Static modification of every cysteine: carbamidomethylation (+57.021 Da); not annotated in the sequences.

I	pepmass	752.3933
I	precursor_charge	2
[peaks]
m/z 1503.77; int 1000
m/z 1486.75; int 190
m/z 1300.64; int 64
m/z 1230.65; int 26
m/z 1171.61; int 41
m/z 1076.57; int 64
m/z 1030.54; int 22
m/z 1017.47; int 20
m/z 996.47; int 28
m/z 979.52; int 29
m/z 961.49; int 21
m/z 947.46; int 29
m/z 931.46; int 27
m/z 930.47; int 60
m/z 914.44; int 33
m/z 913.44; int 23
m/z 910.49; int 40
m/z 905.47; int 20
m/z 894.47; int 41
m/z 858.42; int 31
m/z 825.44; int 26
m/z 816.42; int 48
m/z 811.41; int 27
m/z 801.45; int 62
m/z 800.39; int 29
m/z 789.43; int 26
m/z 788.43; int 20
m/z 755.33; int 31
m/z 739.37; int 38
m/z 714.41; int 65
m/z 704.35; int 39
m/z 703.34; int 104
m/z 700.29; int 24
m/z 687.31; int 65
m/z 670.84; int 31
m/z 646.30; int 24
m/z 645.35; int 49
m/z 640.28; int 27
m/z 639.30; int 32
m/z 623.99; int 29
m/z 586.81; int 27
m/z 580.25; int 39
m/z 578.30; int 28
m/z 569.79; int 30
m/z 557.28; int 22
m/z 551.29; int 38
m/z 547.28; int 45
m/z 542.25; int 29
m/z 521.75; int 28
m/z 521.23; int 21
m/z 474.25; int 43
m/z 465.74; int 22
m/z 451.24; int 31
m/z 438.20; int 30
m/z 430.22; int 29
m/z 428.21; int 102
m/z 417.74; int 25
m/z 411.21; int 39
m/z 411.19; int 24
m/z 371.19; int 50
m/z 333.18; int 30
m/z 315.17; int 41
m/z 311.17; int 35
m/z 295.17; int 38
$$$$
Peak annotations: y3 +EGK = 333.18, y7 = 801.45, y9 +FQ = 1076.57, b4 = 428.21, b6 +FQ = 703.34, b7 +L = 816.42, b8 +N = 930.47, b8^2 = 465.74, b10 +QL = 1171.61, b11 +E = 1300.64, y3-18 = 315.17, y5-17 = 557.28, b4-17 = 411.19, b8-17 = 913.44, b12-17^2 = 670.84, a7 = 788.43, parent = 1503.77, internal QLE = 371.19
Proposed peptide: (+26)-KGTDFQLNQLEGK (unlikely)

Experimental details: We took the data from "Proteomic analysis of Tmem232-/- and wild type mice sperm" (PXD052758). Source organism: Mus musculus. Experimental condition: material: sperm from caudal epididymis; time: 8 weeks old; multiplexed genotypes: Tmem232 knockout and wild type. The protein sample was treated with trypsin for digestion. Analysis was carried out on timsTOF Pro. Fragments with a clear isotope pattern were recalculated as singly charged ions.